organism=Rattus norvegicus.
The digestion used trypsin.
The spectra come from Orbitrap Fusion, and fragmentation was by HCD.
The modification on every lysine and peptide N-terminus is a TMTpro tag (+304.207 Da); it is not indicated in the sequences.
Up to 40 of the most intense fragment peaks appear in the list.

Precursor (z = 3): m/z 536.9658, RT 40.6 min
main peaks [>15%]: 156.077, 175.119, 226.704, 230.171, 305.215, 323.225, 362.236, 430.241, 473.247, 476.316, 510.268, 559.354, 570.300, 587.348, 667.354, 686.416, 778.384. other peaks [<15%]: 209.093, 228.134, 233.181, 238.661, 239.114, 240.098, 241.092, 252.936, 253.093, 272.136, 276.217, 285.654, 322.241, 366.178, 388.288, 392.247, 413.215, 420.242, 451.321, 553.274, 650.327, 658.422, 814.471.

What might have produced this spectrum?
GPQVQQPPPSNR
Certainty: confident, 99%

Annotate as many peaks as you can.
175.119 [y1 +R], 473.247 [y4 +PSN], 570.300 [y5 +P], 285.654 [y5(2+)], 667.354 [y6 +P], 362.236 [b1 +G], 587.348 [b3 +PQ], 686.416 [b4 +V], 814.471 [b5 +Q], 272.136 [y2-NH3], 553.274 [y5-NH3], 650.327 [y6-NH3], 778.384 [y7-NH3], 559.354 [a3], 658.422 [a4], 228.134 [internal QV], 305.215 [tag ion]